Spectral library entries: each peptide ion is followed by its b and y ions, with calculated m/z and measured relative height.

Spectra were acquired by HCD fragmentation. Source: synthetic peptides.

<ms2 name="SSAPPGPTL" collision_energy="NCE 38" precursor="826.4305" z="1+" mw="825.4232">
<masses>581.329 484.277 330.202 387.224 233.150 246.108 343.161 652.366</masses>
<heights>100 39 17 8 3 1 1 1</heights>
<assignment>"y6" "y5" "y3" "y4" "y2" "b3" "b4" "y7"</assignment>
</ms2>

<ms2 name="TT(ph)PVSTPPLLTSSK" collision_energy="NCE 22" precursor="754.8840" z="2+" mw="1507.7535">
<masses>613.853 842.498 1030.578 479.190 943.546 1226.699 283.069 422.225 321.177 535.309 566.222 704.360 1129.646 667.270</masses>
<heights>100 56 37 22 22 17 12 5 4 3 3 3 3 2</heights>
<assignment>"y12 2+" "y8" "y10" "b4" "y9" "y12" "b2" "y4" "y3" "y5" "b5" "y13 2+" "y11" "b6"</assignment>
</ms2>

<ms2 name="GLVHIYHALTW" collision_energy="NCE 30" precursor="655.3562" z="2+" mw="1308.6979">
<masses>446.245 410.727 306.145 205.097 502.787 891.484 407.240 553.311 520.324 1004.568 820.446 683.388 520.769 171.113 1040.531 627.325 570.303 790.388 903.472 419.229 1105.615 270.181 490.266 1139.600</masses>
<heights>100 78 72 38 30 29 20 20 18 18 15 12 11 10 9 6 5 5 5 4 3 2 2 1</heights>
<assignment>"b8 2+" "b7 2+" "y2" "y1" "b9 2+" "b8" "b4" "b10 2+" "b5" "b9" "b7" "b6" "y8 2+" "b2" "y8" "y5" "y9 2+" "y6" "y7" "y3" "b10" "b3" "y4" "y9"</assignment>
</ms2>

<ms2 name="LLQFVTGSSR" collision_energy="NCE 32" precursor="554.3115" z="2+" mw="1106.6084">
<masses>753.389 507.252 881.448 606.321 406.204 227.175 355.234 175.119 441.227 502.302 994.532 349.183 262.151 303.664 497.769 254.130 601.371</masses>
<heights>100 83 66 61 38 30 29 6 6 6 6 5 3 2 2 1 1</heights>
<assignment>"y7" "y5" "y8" "y6" "y4" "b2" "b3" "y1" "y8 2+" "b4" "y9" "y3" "y2" "y6 2+" "y9 2+" "y5 2+" "b5"</assignment>
</ms2>

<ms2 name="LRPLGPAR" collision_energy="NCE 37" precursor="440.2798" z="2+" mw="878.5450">
<masses>610.367 175.119 537.351 270.192 400.230 305.687 513.314 383.738 705.441 343.209 480.329 269.179 317.705 634.404</masses>
<heights>100 30 26 22 21 14 12 6 6 3 3 2 2 1</heights>
<assignment>"y6" "y1" "b5" "b2" "y4" "y6 2+" "y5" "y7 2+" "b7" "y3" "b4" "b5 2+" "b6 2+" "b6"</assignment>
</ms2>

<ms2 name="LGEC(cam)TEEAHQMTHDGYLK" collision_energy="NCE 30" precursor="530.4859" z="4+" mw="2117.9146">
<masses>830.375 910.391 607.263 171.113 779.851 715.330 147.113 615.290 669.284 650.809 480.282 595.309 553.919 833.415 260.197 300.155 732.367 964.456 434.208 417.211 650.277 1092.514 410.529 546.761 366.687 477.222</masses>
<heights>100 82 72 49 49 42 37 36 33 30 24 23 22 17 16 15 14 14 12 10 10 10 9 4 3 3</heights>
<assignment>"y14 2+" "y15 2+" "y15 3+" "b2" "y13 2+" "y12 2+" "y1" "y10 2+" "y17 3+" "y11 2+" "y4" "y5" "y14 3+" "y7" "y2" "b3" "y6" "y8" "y11 3+" "y7 2+" "y16 3+" "y9" "y10 3+" "y9 2+" "y6 2+" "y12 3+"</assignment>
</ms2>

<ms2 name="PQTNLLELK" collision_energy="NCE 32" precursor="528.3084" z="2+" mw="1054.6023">
<masses>830.498 260.197 729.451 147.113 502.324 615.408 389.239 226.119 554.293 327.166 441.209 667.377 415.753 796.420</masses>
<heights>100 89 85 63 62 36 35 8 6 4 4 4 3 3</heights>
<assignment>"y7" "y2" "y6" "y1" "y4" "y5" "y3" "b2" "b5" "b3" "b4" "b6" "y7 2+" "b7"</assignment>
</ms2>